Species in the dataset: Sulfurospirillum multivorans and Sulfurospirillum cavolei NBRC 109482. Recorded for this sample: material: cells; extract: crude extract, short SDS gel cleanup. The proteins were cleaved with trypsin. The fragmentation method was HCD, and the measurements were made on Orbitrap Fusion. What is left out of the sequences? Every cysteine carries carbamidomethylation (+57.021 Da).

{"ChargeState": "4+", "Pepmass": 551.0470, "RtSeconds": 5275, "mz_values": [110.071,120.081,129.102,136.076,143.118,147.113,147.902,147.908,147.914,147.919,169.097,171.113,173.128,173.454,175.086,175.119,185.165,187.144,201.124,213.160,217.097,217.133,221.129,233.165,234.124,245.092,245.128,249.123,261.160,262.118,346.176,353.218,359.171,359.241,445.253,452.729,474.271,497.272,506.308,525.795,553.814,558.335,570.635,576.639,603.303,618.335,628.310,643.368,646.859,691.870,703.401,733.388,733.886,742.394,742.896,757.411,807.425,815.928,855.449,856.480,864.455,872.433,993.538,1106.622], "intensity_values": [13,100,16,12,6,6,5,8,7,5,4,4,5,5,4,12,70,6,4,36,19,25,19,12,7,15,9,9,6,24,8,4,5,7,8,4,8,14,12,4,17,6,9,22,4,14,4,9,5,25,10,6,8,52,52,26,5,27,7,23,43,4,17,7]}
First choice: VLFNPFTFELHVNHFALR
Confidence: 0.99
Cleavages seen: 14 of 17 | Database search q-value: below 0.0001 | From protein: DUF748 domain-containing protein (SMUL_0243, A0AA86AIY0) | Residues: 53-70 | Organism: Sulfurospirillum multivorans | Measured neutral mass: 2200.159 Da | Order not shown by the fragments: V1-L2, F3-N4, A16-L17
Marked peaks: immonium H = 110.071 | immonium F = 120.081 | y(1) = 175.119 | a(2) = 185.165 | b(2) = 213.160 | internal-PF-CO = 217.133 | internal-FT-CO = 221.129 | internal-LF-CO = 233.165 | internal-FN-CO = 234.124 | internal-PF = 245.128 | internal-FT = 249.123 | internal-LF = 261.160 | internal-FN = 262.118 | internal-PFT = 346.176 | internal-FNP = 359.171 | y(3) = 359.241 | b(4) = 474.271 | y(8)²⁺ = 497.272 | y(4) = 506.308 | y(9)²⁺ = 553.814 | y(14)³⁺ = 576.639 | y(10)²⁺ = 618.335 | y(5) = 643.368 | y(11)²⁺ = 691.870 | y(12)-H2O²⁺ = 733.388 | y(12)-NH3²⁺ = 733.886 | y(12)²⁺ = 742.394 | y(12)²⁺ 13C = 742.896 | y(6) = 757.411 | y(13)²⁺ = 815.928 | y(14)-H2O²⁺ = 855.449 | y(7) = 856.480 | y(14)²⁺ = 864.455 | y(8) = 993.538 | y(9) = 1106.622